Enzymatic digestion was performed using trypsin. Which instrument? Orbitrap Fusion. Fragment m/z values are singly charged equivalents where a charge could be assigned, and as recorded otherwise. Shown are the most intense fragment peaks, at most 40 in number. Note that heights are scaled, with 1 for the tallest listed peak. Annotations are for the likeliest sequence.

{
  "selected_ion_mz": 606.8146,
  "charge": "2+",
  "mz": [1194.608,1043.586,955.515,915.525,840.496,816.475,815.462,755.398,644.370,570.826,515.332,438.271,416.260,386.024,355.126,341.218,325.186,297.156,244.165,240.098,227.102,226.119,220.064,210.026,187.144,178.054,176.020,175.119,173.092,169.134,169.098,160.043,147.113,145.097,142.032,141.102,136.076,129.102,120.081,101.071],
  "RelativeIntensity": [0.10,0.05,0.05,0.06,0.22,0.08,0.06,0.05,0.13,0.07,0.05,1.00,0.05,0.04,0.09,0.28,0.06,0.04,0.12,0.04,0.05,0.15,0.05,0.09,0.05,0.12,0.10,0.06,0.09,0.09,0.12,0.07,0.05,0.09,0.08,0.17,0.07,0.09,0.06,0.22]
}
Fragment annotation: 175.119 (y1 +R); 416.260 (y3 +LQ); 515.332 (y4 +V); 644.370 (y5 +E); 840.496 (y7 +PV); 955.515 (y8 +D); 240.098 (b2-H2O); 355.126 (b3-H2O); 101.071 (a1); 341.218 (int VLQ)
Candidates, best first:
#1 QEDPVEVLQR - very high
Modified residues: none | Theoretical neutral mass: 1211.6146 Da | Matched intensity: 27% | Bond coverage: 6 of 9 | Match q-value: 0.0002 | Neutral mass: 1211.615 Da